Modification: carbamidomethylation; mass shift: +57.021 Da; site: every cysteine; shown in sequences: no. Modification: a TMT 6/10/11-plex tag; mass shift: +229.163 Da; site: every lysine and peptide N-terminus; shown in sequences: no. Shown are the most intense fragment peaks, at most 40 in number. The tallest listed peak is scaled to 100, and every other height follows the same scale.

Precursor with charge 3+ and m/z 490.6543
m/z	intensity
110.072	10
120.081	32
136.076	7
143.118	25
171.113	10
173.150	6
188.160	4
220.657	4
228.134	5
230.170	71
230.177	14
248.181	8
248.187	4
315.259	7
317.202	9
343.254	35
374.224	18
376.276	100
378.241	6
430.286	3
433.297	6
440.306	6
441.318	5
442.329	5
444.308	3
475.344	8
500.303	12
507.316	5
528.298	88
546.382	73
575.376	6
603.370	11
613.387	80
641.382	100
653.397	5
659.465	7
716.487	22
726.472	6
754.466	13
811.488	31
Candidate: SGPGLIGLGIK - high
PTMs: only the fixed ones; Calculated mass: 1468.9383 Da; Mass error: +1.9 ppm; Matched intensity: 77%; Cleavages seen: 8 of 10; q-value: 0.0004; From protein: Superkiller complex protein 3 (SKIC3, Q6PGP7); Position in protein: 271-281; Order taken from the database: P3-G4, G9-I10
Explained peaks: int(GL-CO) (143.12), int(GL) (171.11), int(GLG) (228.13), tag ion (230.17), b1 (317.20), b2 (374.22), y1 (376.28), a4 (500.30), b4 (528.30), y3 (546.38), a5 (613.39), b5 (641.38), y4 (659.47), y5 (716.49), a6 (726.47), b6 (754.47), b7 (811.49)

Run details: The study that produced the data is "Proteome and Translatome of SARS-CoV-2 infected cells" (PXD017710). The sample comes from Homo sapiens. Sample details: run type: fraction series; material: cells; fraction: 8. The proteins had been digested by trypsin. Which instrument and fragmentation? Q Exactive HF and HCD.